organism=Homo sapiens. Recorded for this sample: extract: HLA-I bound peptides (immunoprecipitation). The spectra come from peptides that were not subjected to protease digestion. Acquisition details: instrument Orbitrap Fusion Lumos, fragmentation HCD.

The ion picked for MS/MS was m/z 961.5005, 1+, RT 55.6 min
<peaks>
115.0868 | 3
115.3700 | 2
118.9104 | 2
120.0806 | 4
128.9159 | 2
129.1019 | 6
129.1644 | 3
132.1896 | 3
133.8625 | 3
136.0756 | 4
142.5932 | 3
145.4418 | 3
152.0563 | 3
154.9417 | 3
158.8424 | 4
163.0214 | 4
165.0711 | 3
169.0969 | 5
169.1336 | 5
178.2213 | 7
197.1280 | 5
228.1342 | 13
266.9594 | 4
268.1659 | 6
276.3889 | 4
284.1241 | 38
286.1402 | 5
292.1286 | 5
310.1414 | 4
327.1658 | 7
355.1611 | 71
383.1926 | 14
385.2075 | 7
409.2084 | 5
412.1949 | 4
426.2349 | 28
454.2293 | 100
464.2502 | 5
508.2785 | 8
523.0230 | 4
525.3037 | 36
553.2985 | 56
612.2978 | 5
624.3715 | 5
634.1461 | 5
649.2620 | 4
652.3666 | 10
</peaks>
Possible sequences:
  VPADAVVQY (almost certain)
Modifications: none
Molecular formula: C44H68N10O14
Mass error: +1.6 ppm
Explained intensity: 81%
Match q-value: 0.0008
From protein: Peptidyl-prolyl cis-trans isomerase FKBP11 (FKBP11, Q9NYL4)
Residues: 128-136
Protein's organism: Homo sapiens
Measured neutral mass: 960.493 Da
Fragment ions:
- y2, 310.1414
- y3, 409.2084
- y4, 508.2785
- b2, 197.1280
- b3, 268.1659
- b4, 383.1926
- b5, 454.2293
- b6, 553.2985
- b7, 652.3666
- y2-H2O, 292.1286
- a2, 169.1336
- a5, 426.2349
- a6, 525.3037
- a7, 624.3715
- int PA, 169.0969
- int VQ, 228.1342
- int PAD, 284.1241
- int DAV, 286.1402
- int PADA, 355.1611
- int DAVV, 385.2075
- immonium Y, 136.0756